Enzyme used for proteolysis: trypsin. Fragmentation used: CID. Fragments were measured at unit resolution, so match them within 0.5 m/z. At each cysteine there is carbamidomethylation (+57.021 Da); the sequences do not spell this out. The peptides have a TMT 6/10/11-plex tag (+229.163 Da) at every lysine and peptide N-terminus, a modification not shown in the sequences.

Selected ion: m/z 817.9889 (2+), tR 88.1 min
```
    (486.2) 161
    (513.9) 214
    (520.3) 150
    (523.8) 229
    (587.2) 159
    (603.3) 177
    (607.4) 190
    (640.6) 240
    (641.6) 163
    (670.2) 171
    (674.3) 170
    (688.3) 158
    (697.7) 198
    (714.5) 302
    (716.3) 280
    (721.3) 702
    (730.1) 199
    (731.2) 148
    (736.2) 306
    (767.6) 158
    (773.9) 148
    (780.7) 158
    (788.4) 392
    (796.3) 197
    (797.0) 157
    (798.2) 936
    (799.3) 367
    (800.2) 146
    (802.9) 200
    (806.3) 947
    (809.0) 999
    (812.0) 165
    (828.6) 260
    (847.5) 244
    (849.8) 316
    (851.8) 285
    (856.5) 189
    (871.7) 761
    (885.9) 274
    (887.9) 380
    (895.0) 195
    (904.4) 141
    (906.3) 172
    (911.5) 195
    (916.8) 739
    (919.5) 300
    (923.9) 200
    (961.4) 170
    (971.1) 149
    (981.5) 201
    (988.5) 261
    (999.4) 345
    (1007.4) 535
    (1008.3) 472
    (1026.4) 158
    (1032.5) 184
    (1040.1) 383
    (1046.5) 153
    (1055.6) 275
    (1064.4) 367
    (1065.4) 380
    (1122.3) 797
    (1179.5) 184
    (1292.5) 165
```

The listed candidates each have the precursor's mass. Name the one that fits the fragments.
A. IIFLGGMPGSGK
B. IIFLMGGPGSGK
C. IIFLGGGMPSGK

IIFLMGGPGSGK, option B.

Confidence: secure
Interpreted peaks: 520.3 -> y3+; 603.3 -> b3+; 674.3 -> y5+; 716.3 -> b4+; 788.4 -> y7+; 809.0 -> precursor-H2O++; 847.5 -> b5+; 904.4 -> b6+; 919.5 -> y8+; 961.4 -> b7+; 1032.5 -> y9+; 1179.5 -> y10+; 1292.5 -> y11+